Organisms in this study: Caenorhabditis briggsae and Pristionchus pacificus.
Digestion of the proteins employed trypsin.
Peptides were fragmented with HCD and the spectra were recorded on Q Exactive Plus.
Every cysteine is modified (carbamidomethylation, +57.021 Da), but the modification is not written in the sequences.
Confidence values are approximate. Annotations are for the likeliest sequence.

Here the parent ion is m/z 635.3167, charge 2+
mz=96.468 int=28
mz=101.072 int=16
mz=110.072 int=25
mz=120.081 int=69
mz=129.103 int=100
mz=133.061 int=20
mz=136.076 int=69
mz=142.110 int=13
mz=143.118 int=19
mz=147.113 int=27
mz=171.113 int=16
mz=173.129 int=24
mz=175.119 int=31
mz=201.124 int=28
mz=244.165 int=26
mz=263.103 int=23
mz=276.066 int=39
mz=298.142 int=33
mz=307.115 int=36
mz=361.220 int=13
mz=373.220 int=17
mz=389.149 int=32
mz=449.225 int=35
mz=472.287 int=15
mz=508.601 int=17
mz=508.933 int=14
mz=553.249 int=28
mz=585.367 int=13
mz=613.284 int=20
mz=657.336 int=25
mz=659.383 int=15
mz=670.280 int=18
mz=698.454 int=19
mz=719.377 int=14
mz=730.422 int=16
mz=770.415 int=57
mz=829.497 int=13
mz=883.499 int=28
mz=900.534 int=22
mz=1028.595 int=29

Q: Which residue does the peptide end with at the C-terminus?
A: Arginine, symbol R.

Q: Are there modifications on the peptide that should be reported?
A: No, none to report.

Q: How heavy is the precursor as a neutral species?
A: M = (m/z − 1.00728) × 2 = 1268.619 Da.

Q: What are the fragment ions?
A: y1 +R at 175.119, y3 +SV at 361.220, y6 +NAI at 659.383, y7 +A at 730.422, b2 +FD at 263.103, imm F at 120.081, imm Y at 136.076

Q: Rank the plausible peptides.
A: FDYNANAISVR [99%]